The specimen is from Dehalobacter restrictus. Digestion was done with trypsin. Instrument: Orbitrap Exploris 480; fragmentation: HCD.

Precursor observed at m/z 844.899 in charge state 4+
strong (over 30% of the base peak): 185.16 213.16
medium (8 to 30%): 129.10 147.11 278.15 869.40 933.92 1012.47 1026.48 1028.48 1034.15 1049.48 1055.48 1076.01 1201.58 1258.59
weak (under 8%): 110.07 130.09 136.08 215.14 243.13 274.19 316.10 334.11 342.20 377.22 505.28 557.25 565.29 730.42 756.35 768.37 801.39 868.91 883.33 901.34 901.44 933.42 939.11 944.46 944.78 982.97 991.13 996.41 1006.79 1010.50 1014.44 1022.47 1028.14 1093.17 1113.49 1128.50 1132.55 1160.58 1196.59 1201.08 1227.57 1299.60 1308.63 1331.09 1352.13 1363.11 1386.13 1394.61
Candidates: {"VIEGM[Oxidation]ESVDHIVSVESNYQDRPNQEQVMK": "99%"}
Calculated monoisotopic mass: 3375.5711 Da | Intensity explained: 76% | Cleavages seen: 19 of 28 | From protein: Peptidyl-prolyl cis-trans isomerase (GQ588_03165, A0A857DGW0) | Protein positions: 127-155 | Organism: Dehalobacter restrictus | Residues whose order the peaks leave open: G4-M5, S7-V8, S16-N17, Y18-D20, R21-E25
Peaks accounted for: 110.07 (Imm-H), 129.10 (y_1-H2O), 130.09 (y_1-NH3), 136.08 (Imm-Y), 147.11 (y_1), 185.16 (a_2), 213.16 (b_2), 215.14 (int IE-CO), 243.13 (int IE), 278.15 (y_2), 316.10 (int EGM[Oxidation]-H2O), 334.11 (int EGM[Oxidation]), 342.20 (b_3), 377.22 (y_3), 505.28 (y_4), 557.25 (b_10 2+), 565.29 (y_9 2+), 768.37 (y_12 2+), 868.91 (y_14 2+), 869.40 (y_14 2+ M+1), 901.44 (y_23 3+), 933.42 (y_15 2+), 933.92 (y_15 2+ M+1), 944.46 (y_24 3+), 944.78 (y_24 3+ M+1), 982.97 (y_16 2+), 1012.47 (y_26 3+), 1026.48 (y_17 2+), 1055.48 (y_27 3+), 1076.01 (y_18 2+), 1093.17 (y_28 3+), 1113.49 (b_10), 1132.55 (y_19 2+), 1201.08 (y_20 2+), 1201.58 (y_20 2+ M+1), 1227.57 (y_10-NH3), 1258.59 (y_21 2+), 1299.60 (b_23-NH3 2+)